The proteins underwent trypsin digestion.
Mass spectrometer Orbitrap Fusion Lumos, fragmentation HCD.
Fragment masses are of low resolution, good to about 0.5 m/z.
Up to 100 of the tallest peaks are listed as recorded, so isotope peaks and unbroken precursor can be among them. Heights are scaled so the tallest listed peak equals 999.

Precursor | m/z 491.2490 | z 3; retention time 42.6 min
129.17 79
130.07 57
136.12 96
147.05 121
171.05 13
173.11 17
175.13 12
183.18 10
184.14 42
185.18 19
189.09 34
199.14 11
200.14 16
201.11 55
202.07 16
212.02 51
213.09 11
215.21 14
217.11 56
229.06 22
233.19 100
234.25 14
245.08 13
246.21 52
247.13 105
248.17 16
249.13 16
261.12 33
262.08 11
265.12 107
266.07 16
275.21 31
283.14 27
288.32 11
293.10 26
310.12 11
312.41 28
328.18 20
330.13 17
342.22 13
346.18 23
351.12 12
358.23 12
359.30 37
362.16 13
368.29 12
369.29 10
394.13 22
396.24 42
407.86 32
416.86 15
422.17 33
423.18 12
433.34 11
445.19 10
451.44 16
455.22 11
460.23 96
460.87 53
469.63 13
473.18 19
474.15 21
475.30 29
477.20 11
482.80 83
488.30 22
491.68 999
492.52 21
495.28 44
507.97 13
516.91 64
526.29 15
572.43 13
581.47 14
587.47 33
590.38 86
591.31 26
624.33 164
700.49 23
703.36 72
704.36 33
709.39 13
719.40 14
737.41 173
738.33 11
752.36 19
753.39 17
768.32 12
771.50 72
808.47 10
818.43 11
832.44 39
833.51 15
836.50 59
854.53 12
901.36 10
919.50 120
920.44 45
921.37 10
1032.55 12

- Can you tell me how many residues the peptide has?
  The peptide is 12 residues long.

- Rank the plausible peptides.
  1) EYFLSEIDEAKK (0.99)

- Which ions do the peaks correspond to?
  147.05 y1, 919.50 y8, 265.12 a2, 136.12 Y immonium, 460.23 y8^2+, 590.38 y5 or y10^2+, 129.17 y1-H2O, 703.36 y6, 516.91 y9^2+, 920.44 y8 M+1, 832.44 y7, 422.17 b3-H2O, 704.36 y6 M+1, 275.21 y2, 475.30 y4, 293.10 b2, 346.18 y3, 394.13 y10^3+, 328.18 y3-H2O, 833.51 y7 M+1, 416.86 y7^2+, 1032.55 y9, 423.18 b3-H2O M+1

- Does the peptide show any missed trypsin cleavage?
  It contains 1, located after K11.

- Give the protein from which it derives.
  Kelch-like protein 41 (KLHL41, O60662), residues 60 to 71.

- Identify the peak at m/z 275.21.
  Peak at m/z 275.21, assigned y2: the last 2 residues (KK), charge 1+.